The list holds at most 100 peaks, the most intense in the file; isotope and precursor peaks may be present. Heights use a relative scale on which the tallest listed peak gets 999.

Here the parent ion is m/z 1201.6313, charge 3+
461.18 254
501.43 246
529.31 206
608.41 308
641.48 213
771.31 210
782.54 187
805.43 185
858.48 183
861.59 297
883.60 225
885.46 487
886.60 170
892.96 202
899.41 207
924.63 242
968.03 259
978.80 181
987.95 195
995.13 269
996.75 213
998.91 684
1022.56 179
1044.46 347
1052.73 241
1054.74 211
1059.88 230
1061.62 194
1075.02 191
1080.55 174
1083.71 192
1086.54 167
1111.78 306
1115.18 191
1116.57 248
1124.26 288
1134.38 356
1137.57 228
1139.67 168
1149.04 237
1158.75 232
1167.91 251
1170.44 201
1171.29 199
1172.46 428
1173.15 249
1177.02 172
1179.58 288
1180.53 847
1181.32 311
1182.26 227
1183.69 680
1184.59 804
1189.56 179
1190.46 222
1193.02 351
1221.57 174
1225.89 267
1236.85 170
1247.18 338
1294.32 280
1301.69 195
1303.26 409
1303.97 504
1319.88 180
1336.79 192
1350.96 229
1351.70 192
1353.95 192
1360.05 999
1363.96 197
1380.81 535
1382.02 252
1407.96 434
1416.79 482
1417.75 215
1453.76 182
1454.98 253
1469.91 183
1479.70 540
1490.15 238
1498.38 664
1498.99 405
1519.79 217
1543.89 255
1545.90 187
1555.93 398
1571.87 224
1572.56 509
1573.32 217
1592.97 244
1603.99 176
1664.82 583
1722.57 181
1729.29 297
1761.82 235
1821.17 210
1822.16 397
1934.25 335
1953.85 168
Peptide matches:
#1 LVVQVSQDNPARWDLVLNTTQNILNYFGQEK 0.99
Molecular formula: C161H252N44O50; Error: +5.3 ppm; Backbone bonds with an ion: 18 of 30; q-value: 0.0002; Protein: Uncharacterized protein (BAE27_10560, A0A1E7YLE7); Stretches of unproven order: L1-V5, S6-P10, A11-R12, W13-L15, G28-Q29
Identified fragments:
y5	608.41
y7	885.46
y9	1111.78
y10	1225.89
y11	1353.95
y12	1454.98
y13	1555.93
y19^2	1149.04
y26^3	1022.56
b10	1080.55
b15^2	861.59
b16	1821.17
b17	1934.25
b17^2	968.03
b23^2	1303.26
b24^2	1360.05
b25^2	1416.79
b26^2	1498.38
b27^2	1571.87
b29^2	1664.82
b30^2	1729.29
y11-NH3	1336.79
b24-H2O^2	1350.96
b25-H2O^2	1407.96
a10	1052.73
y7 iso1	886.60

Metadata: The sample under study is from Acidithiobacillus caldus. Reference proteome of the acidophilic sulfur-oxidising bacterium Acidithiobacillus caldus grown axenically in continuous culture, part of a biomining project studying planktonic and biofilm cells of single and mixed acidophile cultures on chalcopyrite. Recorded for this sample: strain: DSM 8584; genome: GCF_000175575.2; setting: axenic continuous culture, 38 °C; medium: Mackintosh basal salt medium with 5 mM potassium tetrathionate, pH 2.0. Digestion enzyme: trypsin. Instrument used: LTQ Orbitrap Elite. Fragmentation used: CID. The fragment scans are low resolution (about ±0.5 m/z).